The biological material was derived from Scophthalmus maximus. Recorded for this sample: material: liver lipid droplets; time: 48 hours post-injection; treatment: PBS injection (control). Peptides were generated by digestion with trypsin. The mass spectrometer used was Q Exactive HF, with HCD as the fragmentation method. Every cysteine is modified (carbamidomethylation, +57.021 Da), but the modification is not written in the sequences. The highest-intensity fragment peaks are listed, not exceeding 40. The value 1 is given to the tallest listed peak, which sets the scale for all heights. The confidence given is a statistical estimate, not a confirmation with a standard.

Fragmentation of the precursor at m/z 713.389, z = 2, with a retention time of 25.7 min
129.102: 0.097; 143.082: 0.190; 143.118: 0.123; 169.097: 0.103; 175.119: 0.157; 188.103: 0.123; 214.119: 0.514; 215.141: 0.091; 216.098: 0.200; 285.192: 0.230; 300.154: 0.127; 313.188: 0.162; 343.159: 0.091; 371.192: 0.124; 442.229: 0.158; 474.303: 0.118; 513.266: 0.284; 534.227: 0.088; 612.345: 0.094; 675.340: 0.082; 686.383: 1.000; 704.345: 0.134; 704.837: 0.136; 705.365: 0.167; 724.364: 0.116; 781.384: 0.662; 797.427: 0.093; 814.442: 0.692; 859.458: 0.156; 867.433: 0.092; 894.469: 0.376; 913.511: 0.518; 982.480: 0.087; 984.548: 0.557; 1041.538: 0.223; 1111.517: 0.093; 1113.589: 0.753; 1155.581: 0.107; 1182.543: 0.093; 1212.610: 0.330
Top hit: AAAVEAVQPDTVVR
Chance of being right: 99%
PTMs: none
Share of listed intensity explained: 59%
Cleavages seen: 9 of 13
Neutral mass: 1424.763 Da
Specificity: one end was not made by the enzyme
Ion assignments:
129.102: 0.097 (?); 143.082: 0.190 (b(2)); 143.118: 0.123 (?); 169.097: 0.103 (?); 175.119: 0.157 (y(1)); 188.103: 0.123 (?); 214.119: 0.514 (b(3)); 215.141: 0.091 (?); 216.098: 0.200 (?); 285.192: 0.230 (a(4)); 300.154: 0.127 (int(AVE)); 313.188: 0.162 (b(4)); 343.159: 0.091 (?); 371.192: 0.124 (int(AAVE)); 442.229: 0.158 (b(5)); 474.303: 0.118 (y(4)); 513.266: 0.284 (b(6)); 534.227: 0.088 (?); 612.345: 0.094 (?); 675.340: 0.082 (?); 686.383: 1.000 (y(6)); 704.345: 0.134 (?); 704.837: 0.136 (?); 705.365: 0.167 (?); 724.364: 0.116 (?); 781.384: 0.662 (?); 797.427: 0.093 (?); 814.442: 0.692 (y(7)); 859.458: 0.156 (?); 867.433: 0.092 (?); 894.469: 0.376 (?); 913.511: 0.518 (y(8)); 982.480: 0.087 (?); 984.548: 0.557 (y(9)); 1041.538: 0.223 (?); 1111.517: 0.093 (?); 1113.589: 0.753 (y(10)); 1155.581: 0.107 (?); 1182.543: 0.093 (?); 1212.610: 0.330 (?)